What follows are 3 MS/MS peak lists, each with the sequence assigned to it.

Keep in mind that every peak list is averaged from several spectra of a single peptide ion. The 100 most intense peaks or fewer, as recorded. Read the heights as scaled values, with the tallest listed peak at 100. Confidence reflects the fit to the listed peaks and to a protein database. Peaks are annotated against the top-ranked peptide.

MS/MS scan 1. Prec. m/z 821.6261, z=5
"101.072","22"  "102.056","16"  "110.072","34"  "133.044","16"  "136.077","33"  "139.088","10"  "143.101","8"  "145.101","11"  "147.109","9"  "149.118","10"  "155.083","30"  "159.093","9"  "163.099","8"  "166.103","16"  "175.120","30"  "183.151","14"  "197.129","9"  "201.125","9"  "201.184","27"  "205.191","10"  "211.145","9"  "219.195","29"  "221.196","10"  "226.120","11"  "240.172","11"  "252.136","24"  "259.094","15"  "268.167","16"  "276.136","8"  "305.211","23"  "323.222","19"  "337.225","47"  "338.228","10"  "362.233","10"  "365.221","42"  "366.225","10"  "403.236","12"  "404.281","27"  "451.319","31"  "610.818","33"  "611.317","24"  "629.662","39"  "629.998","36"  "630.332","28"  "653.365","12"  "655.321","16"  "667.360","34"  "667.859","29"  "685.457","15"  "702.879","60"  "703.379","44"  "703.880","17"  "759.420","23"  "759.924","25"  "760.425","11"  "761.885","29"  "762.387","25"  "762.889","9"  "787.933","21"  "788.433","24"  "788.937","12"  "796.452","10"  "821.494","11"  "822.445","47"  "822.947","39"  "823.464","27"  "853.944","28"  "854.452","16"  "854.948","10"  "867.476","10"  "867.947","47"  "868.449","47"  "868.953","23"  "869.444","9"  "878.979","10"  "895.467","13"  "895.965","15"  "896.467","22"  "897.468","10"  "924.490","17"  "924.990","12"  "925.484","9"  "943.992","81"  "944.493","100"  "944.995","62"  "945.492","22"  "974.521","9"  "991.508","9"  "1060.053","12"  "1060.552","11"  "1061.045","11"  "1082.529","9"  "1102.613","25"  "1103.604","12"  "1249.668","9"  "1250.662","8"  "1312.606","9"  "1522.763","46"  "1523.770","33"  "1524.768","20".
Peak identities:
  175.120 y1 +R
  403.236 y3 +LD
  655.321 y5 +HD
  896.467 y7 +LQ
  1082.529 y9 +AD
  1312.606 y11 +TE
  1522.763 y13 +PL
  761.885 y13++
  895.467 y16++ +PGI
  943.992 y17++ +P
  629.662 y17+++
  404.281 b1 +(itraq8)-V
  610.818 b9++
  667.360 b10++ +L
  702.879 b11++ +A
  759.420 b12++ +L
  787.933 b13++ +G
  867.947 b14++ +C(cam)
  924.490 b15++ +I
  1060.053 b18++ +VDG
  155.083 int. PG
  183.151 int. IP-CO
  197.129 int. VP
  211.145 int. IP
  252.136 int. PPG
  268.167 int. PGI
  365.221 int. PPGI
  101.072 immonium Q
  102.056 immonium E
  110.072 immonium H
  133.044 immonium C(cam)
  305.211 whole tag
  366.225 int. PPGI isotope
  611.317 b9++ isotope
  629.998 y17+++ isotope
  630.332 y17+++ 2nd isotope
  667.859 b10++ isotope
  703.379 b11++ isotope
  703.880 b11++ 2nd isotope
  759.924 b12++ isotope
  760.425 b12++ 2nd isotope
  762.387 y13++ isotope
  762.889 y13++ 2nd isotope
  788.433 b13++ isotope
  788.937 b13++ 2nd isotope
  868.449 b14++ isotope
  868.953 b14++ 2nd isotope
  869.444 b14++ 3rd isotope
  895.965 y16++ isotope
  897.468 y7 isotope
  924.990 b15++ isotope
  925.484 b15++ 2nd isotope
  944.493 y17++ isotope
  944.995 y17++ 2nd isotope
  945.492 y17++ 3rd isotope
  1060.552 b18++ isotope
  1061.045 b18++ 2nd isotope
  1523.770 y13 isotope
  1524.768 y13 2nd isotope
Proposed peptide: (itraq8)-VTTFGESHGLALGC(cam)IVDGVPPGIPLTEADLQHDLDR [0.99]
Share of listed intensity explained: 70%

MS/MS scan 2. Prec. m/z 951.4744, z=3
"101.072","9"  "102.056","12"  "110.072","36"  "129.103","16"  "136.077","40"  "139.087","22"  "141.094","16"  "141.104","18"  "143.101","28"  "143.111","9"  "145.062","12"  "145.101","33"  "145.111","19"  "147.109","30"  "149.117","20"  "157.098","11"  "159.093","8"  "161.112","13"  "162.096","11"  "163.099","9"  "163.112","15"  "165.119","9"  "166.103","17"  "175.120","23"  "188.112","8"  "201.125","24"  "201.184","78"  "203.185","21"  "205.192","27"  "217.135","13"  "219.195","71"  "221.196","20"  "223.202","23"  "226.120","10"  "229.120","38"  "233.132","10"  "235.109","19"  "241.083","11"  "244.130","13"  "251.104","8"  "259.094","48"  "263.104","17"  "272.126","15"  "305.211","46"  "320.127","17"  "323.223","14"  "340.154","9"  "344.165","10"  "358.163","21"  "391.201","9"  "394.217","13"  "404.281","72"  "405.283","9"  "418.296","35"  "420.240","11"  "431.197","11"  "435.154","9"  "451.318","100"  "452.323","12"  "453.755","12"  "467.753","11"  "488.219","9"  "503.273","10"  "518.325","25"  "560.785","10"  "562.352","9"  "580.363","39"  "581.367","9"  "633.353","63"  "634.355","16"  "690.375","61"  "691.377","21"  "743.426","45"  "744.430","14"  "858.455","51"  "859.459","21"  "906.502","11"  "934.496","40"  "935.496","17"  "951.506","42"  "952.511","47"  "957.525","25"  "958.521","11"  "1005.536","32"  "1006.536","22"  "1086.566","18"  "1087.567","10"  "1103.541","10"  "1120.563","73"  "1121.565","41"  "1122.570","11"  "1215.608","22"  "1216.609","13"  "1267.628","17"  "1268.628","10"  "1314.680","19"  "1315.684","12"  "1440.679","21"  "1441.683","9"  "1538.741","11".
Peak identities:
  451.318 y1 +K(itraq8)
  580.363 y2 +E
  743.426 y3 +Y
  858.455 y4 +D
  957.525 y5 +V
  1086.566 y6 +E
  1215.608 y7 +E
  1314.680 y8 +V
  404.281 b1 +(itraq8)-V
  518.325 b2 +N
  633.353 b3 +D
  690.375 b4 +G
  934.496 b6 +PF
  1005.536 b7 +A
  1120.563 b8 +D
  1267.628 b9 +F
  1538.741 b12 +N(deam)GV
  562.352 y2-H2O
  1103.541 b8-NH3
  906.502 a6
  272.126 int. N(deam)GV
  320.127 int. FN(deam)G
  340.154 int. VEE-H2O
  358.163 int. VEE
  431.197 int. PFAD
  435.154 int. DFN(deam)G
  102.056 immonium E
  136.077 immonium Y
  305.211 whole tag
  405.283 b1 isotope
  452.323 y1 isotope
  581.367 y2 isotope
  634.355 b3 isotope
  691.377 b4 isotope
  744.430 y3 isotope
  859.459 y4 isotope
  935.496 b6 isotope
  958.521 y5 isotope
  1006.536 b7 isotope
  1087.567 y6 isotope
  1121.565 b8 isotope
  1122.570 b8 2nd isotope
  1216.609 y7 isotope
  1268.628 b9 isotope
  1315.684 y8 isotope
Proposed peptide: (itraq8)-VNDGPFADFN(deam)GVVEEVDYEK(itraq8) [0.99]
Share of listed intensity explained: 51%

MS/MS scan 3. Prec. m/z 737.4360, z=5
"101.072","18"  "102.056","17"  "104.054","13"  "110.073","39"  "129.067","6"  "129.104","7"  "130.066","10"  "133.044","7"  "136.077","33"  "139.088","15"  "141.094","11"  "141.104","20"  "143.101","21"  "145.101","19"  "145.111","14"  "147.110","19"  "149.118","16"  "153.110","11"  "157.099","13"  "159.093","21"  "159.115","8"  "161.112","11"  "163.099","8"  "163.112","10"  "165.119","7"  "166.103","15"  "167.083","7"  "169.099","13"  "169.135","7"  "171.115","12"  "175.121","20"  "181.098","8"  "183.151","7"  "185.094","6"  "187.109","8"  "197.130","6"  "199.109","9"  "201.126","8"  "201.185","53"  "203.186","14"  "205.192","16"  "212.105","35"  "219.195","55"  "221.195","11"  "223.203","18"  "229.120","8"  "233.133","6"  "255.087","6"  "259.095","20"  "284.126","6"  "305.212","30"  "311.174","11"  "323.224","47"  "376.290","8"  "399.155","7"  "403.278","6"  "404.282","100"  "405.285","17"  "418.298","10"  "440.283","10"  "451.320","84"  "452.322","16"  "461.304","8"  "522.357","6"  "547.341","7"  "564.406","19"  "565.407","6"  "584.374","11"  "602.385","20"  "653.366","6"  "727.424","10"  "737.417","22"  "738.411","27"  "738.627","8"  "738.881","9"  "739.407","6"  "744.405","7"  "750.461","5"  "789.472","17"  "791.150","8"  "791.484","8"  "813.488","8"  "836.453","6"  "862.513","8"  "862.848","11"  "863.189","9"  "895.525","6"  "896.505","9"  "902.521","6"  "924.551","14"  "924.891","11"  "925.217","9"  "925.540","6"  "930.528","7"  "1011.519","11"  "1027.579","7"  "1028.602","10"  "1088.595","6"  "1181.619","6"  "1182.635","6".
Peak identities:
  451.320 y1 +K(itraq8)
  564.406 y2 +I
  791.150 y15+++
  862.513 y17+++ +VD
  895.525 y18+++ +V
  924.551 y19+++ +S
  404.282 b1 +(itraq8)-V
  602.385 b3 +PT
  813.488 b5 +PN
  584.374 b3-H2O
  376.290 a1
  311.174 int. PNV
  101.072 immonium Q
  102.056 immonium E
  136.077 immonium Y
  305.212 whole tag
  405.285 b1 isotope
  452.322 y1 isotope
  565.407 y2 isotope
  791.484 y15+++ isotope
  862.848 y17+++ isotope
  863.189 y17+++ 2nd isotope
  924.891 y19+++ isotope
  925.217 y19+++ 2nd isotope
  925.540 y19+++ 3rd isotope
Proposed peptide: (itraq8)-VPTPNVSVVDLTVRLEK(itraq8)AATYEQIK(itraq8) [0.90]
Share of listed intensity explained: 33%

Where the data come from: Sample organism: Escherichia coli. Fragment ions were generated by HCD.